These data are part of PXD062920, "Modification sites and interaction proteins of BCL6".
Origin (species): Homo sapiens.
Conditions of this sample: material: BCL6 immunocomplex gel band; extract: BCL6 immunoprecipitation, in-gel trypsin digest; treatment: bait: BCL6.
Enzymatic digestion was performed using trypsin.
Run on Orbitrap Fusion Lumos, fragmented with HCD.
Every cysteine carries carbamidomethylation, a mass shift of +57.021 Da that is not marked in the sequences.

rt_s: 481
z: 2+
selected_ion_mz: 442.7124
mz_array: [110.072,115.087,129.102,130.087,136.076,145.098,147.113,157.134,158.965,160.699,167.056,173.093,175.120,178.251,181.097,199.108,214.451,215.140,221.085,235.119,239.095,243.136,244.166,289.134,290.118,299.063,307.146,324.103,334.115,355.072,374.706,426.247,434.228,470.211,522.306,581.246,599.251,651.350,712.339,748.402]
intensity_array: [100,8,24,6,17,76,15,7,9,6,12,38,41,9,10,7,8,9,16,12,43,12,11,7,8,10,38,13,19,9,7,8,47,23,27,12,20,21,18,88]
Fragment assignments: 129.102 y1-H2O | 130.087 y1-NH3 | 136.076 imm. Y | 145.098 a2 | 147.113 y1 | 173.093 b2 | 289.134 y2-H2O | 290.118 y2-NH3 | 307.146 y2 | 470.211 y3 | 581.246 y4-H2O | 599.251 y4 | 712.339 y5
Suggested sequence: TALEYCK
Reliability: high, 99%
Elemental formula: C38H61N9O13S | Theoretical neutral mass: 883.4110 Da | Mass error: -0.8 ppm | Share of listed intensity explained: 35% | Bonds covered: 5 of 6 | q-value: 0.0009 | From protein: Ribosome quality control complex subunit TCF25 (TCF25, Q9BQ70) | Protein positions: 362-368 | Residues the ladder does not order: T1-A2